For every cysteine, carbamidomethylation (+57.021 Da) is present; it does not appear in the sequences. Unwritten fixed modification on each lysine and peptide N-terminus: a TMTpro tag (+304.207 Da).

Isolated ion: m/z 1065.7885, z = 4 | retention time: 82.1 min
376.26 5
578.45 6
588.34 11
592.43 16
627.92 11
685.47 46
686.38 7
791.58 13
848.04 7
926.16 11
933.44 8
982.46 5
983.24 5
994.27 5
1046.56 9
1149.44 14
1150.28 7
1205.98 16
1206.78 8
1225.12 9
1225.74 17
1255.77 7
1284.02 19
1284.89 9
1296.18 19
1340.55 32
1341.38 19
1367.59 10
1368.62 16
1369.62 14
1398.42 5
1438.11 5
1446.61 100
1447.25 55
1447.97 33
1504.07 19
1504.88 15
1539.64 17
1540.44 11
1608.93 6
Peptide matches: {"APDAGGCLHADPDLGVLCPTGCQLQEALLQQERPIR": 0.90}
Molecular formula: C174[13C]7H296N52[15N]2O58S3
Share of listed intensity explained: 55%
Backbone bonds with an ion: 11 of 35
From protein: Fibrinogen beta chain (FGB, P02675)
Organism: Homo sapiens
Ions assigned:
1446.61 y25 2+
685.47 b11 2+
1340.55 y23 2+
1284.02 y22 2+
1504.07 y26 2+
1539.64 y27 2+
1205.98 y20 2+
592.43 b9 2+
1149.44 y19 2+
791.58 b13 2+
588.34 b3
627.92 b10 2+
1225.12 y33 3+
1046.56 b8
933.44 b7
848.04 b14 2+
982.46 b17 2+
376.26 b1

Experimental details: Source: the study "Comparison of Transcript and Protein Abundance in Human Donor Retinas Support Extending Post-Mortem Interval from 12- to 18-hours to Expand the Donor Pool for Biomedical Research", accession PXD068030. Biological source: Homo sapiens. Proteins were cut into peptides with trypsin. These are CID spectra acquired on Orbitrap Eclipse. The fragment scans are low resolution (about ±0.5 m/z).